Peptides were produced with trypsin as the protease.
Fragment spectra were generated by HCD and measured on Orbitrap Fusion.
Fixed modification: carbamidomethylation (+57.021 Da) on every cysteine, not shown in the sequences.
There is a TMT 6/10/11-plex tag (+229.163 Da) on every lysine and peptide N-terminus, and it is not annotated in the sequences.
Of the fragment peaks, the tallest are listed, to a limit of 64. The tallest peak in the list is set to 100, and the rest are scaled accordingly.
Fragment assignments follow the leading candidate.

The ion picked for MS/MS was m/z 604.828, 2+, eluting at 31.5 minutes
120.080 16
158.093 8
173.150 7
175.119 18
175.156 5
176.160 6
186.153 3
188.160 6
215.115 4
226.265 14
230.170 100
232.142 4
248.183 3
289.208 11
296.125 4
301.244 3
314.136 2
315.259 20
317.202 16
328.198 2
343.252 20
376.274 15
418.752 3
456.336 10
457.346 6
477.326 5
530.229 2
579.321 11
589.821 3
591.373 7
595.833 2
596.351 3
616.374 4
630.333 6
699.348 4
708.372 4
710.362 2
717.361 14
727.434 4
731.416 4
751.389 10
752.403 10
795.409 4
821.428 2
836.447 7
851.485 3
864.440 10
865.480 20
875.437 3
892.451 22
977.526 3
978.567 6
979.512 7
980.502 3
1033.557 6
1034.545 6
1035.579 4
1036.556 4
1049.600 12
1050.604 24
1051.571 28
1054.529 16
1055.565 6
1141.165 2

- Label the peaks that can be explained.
  m/z 120.080: imm F
m/z 158.093: y1-NH3
m/z 175.119: y1
m/z 215.115: y2-NH3
m/z 230.170: whole tag
m/z 232.142: y2
m/z 289.208: a1
m/z 296.125: int(PSE-H2O)
m/z 314.136: int(PSE)
m/z 317.202: b1
m/z 328.198: y3-NH3
m/z 579.321: y5
m/z 595.833: precursor-H2O^2+
m/z 630.333: b4
m/z 699.348: b5-H2O
m/z 708.372: y6
m/z 717.361: b5
m/z 795.409: y7
m/z 864.440: b6
m/z 875.437: y8-NH3
m/z 892.451: y8
m/z 977.526: b7
m/z 1034.545: b8

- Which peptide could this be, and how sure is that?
  SPSESFIGR [0.99]

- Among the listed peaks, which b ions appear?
  b1, b4, b5, b6, b7 and b8.

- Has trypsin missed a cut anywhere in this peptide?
  Missed sites: 0.